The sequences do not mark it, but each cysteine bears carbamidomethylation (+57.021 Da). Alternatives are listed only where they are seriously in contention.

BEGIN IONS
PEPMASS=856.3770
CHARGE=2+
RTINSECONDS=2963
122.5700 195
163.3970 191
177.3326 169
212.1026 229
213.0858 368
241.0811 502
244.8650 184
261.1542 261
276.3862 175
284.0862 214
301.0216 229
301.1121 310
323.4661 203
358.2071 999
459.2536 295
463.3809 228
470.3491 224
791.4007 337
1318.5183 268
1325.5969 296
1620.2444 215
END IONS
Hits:
- EEQGDASGFFGGATPNK: good
Modifications: none
Share of listed intensity explained: 53%
Backbone bonds with an ion: 5 of 16
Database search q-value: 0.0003
Source protein: Putative Vitamin B12 transporter BtuB (NITMOv2_1830, A0A0K2GBC1)
Taxon: Nitrospira moscoviensis
Measured neutral mass: 1710.739 Da
Annotation:
- 261.1542: y2
- 358.2071: y3
- 459.2536: y4
- 791.4007: y8
- 1325.5969: y14
- 241.0811: b2-18
- 212.1026: internal-PN
- 301.1121: internal-QGD

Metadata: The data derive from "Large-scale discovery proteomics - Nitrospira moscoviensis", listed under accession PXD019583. Organism: Nitrospira moscoviensis. Experimental condition: run type: fraction series; strain: M-1; genome: NZ_CP011801.1; material: cells; medium: NOB mineral salts medium with nitrite; setting: membrane bioreactor, steady state; extract: soluble protein fraction, high pH reversed-phase fractionated; fraction: high pH fraction 8. Protease used: trypsin. The data come from Q Exactive.